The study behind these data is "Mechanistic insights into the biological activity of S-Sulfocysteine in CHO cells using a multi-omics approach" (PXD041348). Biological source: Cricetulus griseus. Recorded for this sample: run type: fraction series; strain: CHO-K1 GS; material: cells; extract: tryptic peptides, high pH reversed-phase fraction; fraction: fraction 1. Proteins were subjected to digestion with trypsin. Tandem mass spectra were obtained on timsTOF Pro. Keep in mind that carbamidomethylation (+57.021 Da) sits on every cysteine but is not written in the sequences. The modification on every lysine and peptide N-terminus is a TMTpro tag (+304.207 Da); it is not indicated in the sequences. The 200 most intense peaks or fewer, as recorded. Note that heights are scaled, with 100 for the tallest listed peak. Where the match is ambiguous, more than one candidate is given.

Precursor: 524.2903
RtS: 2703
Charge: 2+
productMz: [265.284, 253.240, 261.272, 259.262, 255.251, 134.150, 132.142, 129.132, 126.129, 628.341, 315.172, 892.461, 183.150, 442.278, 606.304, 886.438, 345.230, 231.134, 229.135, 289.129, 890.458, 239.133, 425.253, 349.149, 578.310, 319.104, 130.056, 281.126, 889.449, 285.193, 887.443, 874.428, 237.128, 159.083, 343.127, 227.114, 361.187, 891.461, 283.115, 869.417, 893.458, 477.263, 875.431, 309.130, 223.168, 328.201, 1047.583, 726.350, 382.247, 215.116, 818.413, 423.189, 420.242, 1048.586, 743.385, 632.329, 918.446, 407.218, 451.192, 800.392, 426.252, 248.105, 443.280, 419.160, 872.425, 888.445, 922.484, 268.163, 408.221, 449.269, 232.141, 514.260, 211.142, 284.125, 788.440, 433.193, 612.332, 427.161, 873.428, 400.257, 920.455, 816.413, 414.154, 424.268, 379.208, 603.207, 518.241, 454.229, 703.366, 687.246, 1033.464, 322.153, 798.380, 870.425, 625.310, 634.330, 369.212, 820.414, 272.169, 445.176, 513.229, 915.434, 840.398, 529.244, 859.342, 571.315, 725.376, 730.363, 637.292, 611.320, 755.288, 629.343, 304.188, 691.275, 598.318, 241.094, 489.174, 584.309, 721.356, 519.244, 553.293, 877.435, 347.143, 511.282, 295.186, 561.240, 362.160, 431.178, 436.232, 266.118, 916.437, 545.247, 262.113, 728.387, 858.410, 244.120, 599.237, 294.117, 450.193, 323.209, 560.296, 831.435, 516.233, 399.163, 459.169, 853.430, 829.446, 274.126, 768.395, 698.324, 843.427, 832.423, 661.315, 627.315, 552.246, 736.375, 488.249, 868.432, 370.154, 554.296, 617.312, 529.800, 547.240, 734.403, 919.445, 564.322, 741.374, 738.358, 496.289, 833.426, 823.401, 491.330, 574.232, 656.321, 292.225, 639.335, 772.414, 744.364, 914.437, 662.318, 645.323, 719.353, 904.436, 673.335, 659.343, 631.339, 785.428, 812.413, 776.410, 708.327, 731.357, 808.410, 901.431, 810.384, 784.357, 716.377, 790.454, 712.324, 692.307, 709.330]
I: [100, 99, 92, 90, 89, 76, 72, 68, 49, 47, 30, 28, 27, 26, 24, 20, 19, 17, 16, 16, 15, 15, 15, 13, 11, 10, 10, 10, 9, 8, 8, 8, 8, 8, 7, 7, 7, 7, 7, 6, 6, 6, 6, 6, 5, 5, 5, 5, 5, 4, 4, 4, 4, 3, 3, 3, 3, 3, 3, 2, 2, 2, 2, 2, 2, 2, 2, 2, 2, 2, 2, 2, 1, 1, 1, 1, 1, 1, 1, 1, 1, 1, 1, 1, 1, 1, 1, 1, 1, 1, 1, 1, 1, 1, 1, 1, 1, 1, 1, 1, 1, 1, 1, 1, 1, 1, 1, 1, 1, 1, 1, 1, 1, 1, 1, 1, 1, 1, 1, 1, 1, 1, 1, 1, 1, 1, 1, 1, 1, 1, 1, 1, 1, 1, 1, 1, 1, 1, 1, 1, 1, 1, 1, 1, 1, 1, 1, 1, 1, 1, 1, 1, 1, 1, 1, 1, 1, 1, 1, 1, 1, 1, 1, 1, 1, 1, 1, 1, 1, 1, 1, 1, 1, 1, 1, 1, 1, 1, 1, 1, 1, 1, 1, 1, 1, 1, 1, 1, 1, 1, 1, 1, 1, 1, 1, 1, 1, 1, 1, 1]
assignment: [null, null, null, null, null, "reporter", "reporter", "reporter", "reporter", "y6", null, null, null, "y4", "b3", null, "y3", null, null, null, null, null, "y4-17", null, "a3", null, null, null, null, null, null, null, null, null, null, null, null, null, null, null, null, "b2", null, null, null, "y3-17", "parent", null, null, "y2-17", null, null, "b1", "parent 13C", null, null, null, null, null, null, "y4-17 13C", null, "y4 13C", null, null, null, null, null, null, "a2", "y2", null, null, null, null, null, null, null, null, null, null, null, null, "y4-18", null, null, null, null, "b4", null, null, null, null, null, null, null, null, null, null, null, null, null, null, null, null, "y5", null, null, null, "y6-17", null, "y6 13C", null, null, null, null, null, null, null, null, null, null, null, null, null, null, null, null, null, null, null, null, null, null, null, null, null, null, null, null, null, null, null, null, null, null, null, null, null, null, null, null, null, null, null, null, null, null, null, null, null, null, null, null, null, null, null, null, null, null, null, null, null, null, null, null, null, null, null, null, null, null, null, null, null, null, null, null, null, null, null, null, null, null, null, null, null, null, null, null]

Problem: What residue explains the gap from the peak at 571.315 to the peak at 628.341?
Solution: The spacing comes out at 57.026. That corresponds to glycine (G), residue mass 57.021.

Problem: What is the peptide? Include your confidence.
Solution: DGEPLGR
ID confidence: 0.95
Other contenders: none found

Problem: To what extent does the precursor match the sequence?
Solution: m/z calculated: 524.2913. Resulting error: -2.0 ppm.

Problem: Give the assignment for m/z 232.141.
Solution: What appears at m/z 232.141 is y2, namely the last 2 residues (GR), charge 1+.